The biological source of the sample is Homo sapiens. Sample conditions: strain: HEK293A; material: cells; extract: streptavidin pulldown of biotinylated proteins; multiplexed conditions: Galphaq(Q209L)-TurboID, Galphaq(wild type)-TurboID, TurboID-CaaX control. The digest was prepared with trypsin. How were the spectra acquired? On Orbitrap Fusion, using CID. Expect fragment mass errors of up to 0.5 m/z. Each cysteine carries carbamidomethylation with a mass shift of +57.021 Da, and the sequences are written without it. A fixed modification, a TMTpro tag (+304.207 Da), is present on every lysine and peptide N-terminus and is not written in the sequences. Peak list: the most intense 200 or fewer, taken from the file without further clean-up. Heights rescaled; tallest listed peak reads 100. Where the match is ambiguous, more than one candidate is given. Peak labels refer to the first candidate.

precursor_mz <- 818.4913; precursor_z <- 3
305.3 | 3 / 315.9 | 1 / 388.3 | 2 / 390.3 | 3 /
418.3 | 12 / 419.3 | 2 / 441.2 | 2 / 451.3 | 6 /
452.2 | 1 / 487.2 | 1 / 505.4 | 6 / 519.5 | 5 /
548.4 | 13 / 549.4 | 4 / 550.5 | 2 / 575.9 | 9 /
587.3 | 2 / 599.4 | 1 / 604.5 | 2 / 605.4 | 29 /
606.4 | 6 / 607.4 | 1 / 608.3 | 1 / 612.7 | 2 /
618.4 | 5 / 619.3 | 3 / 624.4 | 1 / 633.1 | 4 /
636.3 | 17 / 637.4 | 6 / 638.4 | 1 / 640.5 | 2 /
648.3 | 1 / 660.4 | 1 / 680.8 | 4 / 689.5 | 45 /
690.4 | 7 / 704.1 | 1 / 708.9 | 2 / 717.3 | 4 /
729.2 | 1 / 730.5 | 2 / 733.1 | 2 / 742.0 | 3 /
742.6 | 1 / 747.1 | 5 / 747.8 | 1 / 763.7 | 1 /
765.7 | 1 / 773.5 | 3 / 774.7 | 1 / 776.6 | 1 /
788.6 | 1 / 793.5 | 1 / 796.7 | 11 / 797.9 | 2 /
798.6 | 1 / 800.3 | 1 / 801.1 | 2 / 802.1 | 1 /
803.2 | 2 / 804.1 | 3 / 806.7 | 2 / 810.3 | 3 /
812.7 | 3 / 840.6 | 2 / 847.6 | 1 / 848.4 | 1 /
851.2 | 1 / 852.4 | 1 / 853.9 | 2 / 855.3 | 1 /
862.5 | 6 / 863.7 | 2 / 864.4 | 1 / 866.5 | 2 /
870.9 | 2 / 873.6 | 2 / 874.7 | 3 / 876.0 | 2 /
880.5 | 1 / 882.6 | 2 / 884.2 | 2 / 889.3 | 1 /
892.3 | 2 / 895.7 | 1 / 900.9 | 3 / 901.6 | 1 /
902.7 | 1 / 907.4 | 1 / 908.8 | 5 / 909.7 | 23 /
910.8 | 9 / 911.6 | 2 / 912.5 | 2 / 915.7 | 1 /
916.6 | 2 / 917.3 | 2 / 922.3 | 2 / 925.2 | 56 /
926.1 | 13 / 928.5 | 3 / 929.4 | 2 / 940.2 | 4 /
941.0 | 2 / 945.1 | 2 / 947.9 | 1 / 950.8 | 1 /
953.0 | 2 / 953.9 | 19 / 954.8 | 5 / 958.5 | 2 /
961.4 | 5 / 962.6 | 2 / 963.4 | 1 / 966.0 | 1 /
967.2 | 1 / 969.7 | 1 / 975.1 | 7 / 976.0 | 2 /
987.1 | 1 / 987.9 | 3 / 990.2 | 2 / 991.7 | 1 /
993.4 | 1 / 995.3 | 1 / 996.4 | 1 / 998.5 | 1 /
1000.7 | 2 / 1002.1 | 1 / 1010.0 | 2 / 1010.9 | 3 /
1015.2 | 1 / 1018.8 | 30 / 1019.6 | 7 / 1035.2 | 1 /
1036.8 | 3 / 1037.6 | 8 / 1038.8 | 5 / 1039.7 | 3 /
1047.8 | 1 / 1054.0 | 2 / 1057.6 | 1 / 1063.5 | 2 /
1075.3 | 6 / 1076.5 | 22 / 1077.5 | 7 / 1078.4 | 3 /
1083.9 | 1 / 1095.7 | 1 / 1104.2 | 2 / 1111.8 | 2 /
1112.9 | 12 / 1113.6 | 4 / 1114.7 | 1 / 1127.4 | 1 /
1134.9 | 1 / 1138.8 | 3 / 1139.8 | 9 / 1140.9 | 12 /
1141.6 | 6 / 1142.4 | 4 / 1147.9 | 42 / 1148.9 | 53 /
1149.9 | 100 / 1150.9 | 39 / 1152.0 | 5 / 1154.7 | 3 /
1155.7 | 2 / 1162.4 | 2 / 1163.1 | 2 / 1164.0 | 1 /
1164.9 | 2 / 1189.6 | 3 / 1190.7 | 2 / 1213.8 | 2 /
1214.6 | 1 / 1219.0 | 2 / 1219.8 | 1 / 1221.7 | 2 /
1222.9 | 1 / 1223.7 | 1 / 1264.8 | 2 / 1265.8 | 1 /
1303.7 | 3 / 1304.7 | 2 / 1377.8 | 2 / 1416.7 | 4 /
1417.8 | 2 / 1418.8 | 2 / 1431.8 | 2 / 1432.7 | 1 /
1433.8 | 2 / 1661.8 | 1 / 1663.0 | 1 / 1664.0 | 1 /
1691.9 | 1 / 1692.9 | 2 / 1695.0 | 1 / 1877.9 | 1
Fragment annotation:
451.3 → y1
548.4 → y2
605.4 → y3
1037.6 → y4
575.9 → y5++
1264.8 → y6
689.5 → y7++
747.1 → y8++
796.7 → y9++
909.7 → y11++
975.1 → y12++
1018.8 → y13++
418.3 → b1
505.4 → b2
636.3 → b3
862.5 → b5
961.4 → b6
1076.5 → b7
1189.6 → b8
1303.7 → b9
1416.7 → b10
925.2 → b11++
953.9 → b12++
618.4 → b3-H2O
390.3 → a1
419.3 → b1 iso1
452.2 → y1 iso1
549.4 → y2 iso1
606.4 → y3 iso1
619.3 → b3-H2O iso1
637.4 → b3 iso1
863.7 → b5 iso1
962.6 → b6 iso1
1077.5 → b7 iso1
1190.7 → b8 iso1
1265.8 → y6 iso1
1304.7 → b9 iso1
1417.8 → b10 iso1
Best match: ISMPEVDLNLKGPK (strong, 95%)
Formula: C92[13C]21H192N20[15N]6O30S
Calculated monoisotopic mass: 2452.4545 Da
Error: -1.0 ppm
Explained intensity: 40%
Bond coverage: 12 of 13
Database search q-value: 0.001
Protein: Neuroblast differentiation-associated protein AHNAK (AHNAK, Q09666)
Protein's organism: Homo sapiens
Precursor neutral mass: 2452.452 Da
Order taken from the database: P4-E5